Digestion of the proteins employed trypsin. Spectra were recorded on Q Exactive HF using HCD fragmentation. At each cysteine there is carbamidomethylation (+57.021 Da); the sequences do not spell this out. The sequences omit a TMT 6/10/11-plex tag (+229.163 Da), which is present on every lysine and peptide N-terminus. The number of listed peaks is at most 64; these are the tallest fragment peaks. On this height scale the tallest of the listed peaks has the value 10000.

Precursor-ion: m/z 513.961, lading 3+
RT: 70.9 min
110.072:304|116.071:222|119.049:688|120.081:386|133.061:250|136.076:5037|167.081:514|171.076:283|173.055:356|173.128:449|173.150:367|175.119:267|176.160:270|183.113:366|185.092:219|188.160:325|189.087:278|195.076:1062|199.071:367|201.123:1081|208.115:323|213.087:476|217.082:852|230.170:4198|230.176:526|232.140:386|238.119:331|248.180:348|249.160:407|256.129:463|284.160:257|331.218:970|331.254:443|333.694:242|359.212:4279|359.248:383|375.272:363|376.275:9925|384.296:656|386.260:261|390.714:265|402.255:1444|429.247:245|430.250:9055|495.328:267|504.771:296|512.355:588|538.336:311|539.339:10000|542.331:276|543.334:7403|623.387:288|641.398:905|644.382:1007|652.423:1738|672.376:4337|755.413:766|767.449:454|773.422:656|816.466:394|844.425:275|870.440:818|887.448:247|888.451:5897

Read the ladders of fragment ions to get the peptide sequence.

Neutral precursor mass: 1538.861 Da, from m/z 513.961 at charge 3+.

We read the y series from the C-terminus, starting from water plus a proton (19.018):
y1 376.275: +357.257 = K(+229.16)
y2 539.339: +163.064 = Y
y3 652.423: +113.084 = L/I
y4 767.449: +115.026 = D
Spacing between the final y ion and MH+: 772.42 = a gap (residues unknown)

We read the b series from the N-terminus, starting from a proton (1.007):
b1 359.212: +358.205 = E with the terminal +229.16
b2 430.250: +71.038 = A
b3 543.334: +113.084 = L/I
b4 672.376: +129.042 = E
b5 773.422: +101.046 = T
b6 888.451: +115.029 = D
Last b ion to MH+ minus water: 633.41 = a gap (residues unknown)

The sequence assigned to this spectrum is EALETDLYK, and its computed mass is 1538.860 Da. Caveat: nothing in these steps tells L from I.

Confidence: secure, 99%
Peak labels:
y1 +K 376.275
y2 +Y 539.339
y3 +L 652.423
y4 +D 767.449
b1 +E 359.212
b2 +A 430.250
b3 +L 543.334
b4 +E 672.376
b5 +T 773.422
b6 +D 888.451
y1-NH3 359.248
b5-H2O 755.413
b6-H2O 870.440
a1 331.218
a2 402.255
a4 644.382
int TD-CO 189.087
int TD-H2O 199.071
int TD 217.082
immonium Y 136.076
whole tag 230.170